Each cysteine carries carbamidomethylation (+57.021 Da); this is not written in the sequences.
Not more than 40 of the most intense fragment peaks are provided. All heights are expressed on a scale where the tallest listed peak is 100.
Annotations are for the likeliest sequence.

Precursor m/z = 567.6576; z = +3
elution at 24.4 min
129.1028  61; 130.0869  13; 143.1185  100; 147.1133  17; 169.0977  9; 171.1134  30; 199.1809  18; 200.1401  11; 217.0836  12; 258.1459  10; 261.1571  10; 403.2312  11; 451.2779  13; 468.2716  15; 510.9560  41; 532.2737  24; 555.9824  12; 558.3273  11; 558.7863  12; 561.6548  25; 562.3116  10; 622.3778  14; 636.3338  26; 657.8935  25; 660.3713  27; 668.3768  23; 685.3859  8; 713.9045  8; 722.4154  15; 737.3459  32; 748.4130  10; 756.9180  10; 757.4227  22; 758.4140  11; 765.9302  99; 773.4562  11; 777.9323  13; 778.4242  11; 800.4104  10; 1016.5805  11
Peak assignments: 147.1133 = y1; 261.1571 = y2; 403.2312 = y4; 532.2737 = y5; 660.3713 = y6; 773.4562 = y7; 451.2779 = y8++; 1016.5805 = y9; 558.3273 = y10++; 622.3778 = y11++; 657.8935 = y12++; 722.4154 = y13++; 765.9302 = y14++; 510.9560 = y14+++; 171.1134 = b2; 258.1459 = b3; 685.3859 = b7; 800.4104 = b8; 777.9323 = b15++; 129.1028 = y1-H2O; 130.0869 = y1-NH3; 713.9045 = y13-NH3++; 757.4227 = y14-NH3++; 143.1185 = a2; 561.6548 = p-H2O+++; 200.1401 = int(AK); 217.0836 = int(SE)
Candidate sequences:
1. GLSEAKVDKIKEAANK 0.99
Mods: none; Monoisotopic mass: 1699.9468 Da; Intensity explained: 76%; From protein: Meiotic recombination protein DMC1/LIM15 homolog (DMC1, Q14565); Location: 64-79; Order not shown by the fragments: G1-L2

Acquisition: The specimen is from Homo sapiens. The protease here was trypsin. Ions fragmented via HCD.